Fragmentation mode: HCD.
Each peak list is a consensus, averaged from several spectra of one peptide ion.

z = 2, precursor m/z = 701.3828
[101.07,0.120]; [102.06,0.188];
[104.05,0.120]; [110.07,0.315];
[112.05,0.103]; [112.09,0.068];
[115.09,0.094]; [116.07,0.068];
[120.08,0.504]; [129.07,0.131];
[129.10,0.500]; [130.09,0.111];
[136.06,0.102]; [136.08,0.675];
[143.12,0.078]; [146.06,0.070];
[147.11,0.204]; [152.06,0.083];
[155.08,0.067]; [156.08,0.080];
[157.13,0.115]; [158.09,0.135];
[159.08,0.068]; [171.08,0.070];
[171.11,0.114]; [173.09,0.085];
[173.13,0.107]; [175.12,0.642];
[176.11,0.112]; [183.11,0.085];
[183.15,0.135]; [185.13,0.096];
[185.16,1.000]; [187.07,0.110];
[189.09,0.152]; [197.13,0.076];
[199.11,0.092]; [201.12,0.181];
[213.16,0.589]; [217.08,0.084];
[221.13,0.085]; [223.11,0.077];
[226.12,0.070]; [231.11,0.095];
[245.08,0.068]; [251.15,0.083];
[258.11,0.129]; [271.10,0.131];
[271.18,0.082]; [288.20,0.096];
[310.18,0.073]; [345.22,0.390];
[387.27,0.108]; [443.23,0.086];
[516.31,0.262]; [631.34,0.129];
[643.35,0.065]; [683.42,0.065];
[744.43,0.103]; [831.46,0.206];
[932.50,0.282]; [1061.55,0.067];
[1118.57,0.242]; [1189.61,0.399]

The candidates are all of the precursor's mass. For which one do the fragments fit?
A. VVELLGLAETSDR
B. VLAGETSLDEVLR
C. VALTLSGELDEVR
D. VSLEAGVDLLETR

B
Count of matched b and y ions: 1 for A, 12 for B, 4 for C and 1 for D.

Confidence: 99%
Fragment annotation: y1 +R (175.12) | y2 +L (288.20) | y3 +V (387.27) | y4 +E (516.31) | y5 +D (631.34) | y6 +L (744.43) | y7 +S (831.46) | y8 +T (932.50) | y9 +E (1061.55) | y10 +G (1118.57) | y11 +A (1189.61) | b2 +VL (213.16) | y1-NH3 (158.09) | y2-NH3 (271.18) | a2 (185.16) | int. AGE (258.11) | immonium E (102.06) | immonium R-NH3 (112.09)